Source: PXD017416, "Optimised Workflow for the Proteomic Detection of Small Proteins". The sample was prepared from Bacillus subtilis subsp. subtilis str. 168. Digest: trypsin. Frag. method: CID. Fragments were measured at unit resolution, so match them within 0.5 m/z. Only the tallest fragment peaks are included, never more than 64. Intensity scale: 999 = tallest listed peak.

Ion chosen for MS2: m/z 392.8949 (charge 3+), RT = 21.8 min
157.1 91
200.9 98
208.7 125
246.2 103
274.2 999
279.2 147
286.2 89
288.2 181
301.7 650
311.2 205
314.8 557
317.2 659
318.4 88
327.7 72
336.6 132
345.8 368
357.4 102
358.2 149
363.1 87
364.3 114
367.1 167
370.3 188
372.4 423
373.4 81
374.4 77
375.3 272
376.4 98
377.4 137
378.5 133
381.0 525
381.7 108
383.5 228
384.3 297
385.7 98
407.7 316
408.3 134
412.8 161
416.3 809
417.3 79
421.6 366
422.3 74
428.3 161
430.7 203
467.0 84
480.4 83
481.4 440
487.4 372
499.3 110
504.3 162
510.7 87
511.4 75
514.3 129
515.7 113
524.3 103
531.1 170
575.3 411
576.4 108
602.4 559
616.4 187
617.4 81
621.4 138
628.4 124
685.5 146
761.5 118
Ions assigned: 246.2 y2 | 288.2 b5++ | 301.7 y6++ | 317.2 y3 | 345.8 b6++ | 372.4 b7-H2O++ | 375.3 y7++ | 381.0 b7++ | 416.3 y4 | 417.3 y4 iso1 | 428.3 b4 | 430.7 b8++ | 487.4 y5 | 575.3 b5 | 576.4 b5 iso1 | 602.4 y6 | 761.5 b7
Peptide: LRGTFN[Deamidated]AVAVK
Match confidence: 99%
Elemental formula: C53H89N15O15
Backbone bonds with an ion: 6 of 10
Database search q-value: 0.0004
Source protein: Chaperonin GroEL (groEL, P28598)
Residues the ladder does not order: L1-T4, V10-K11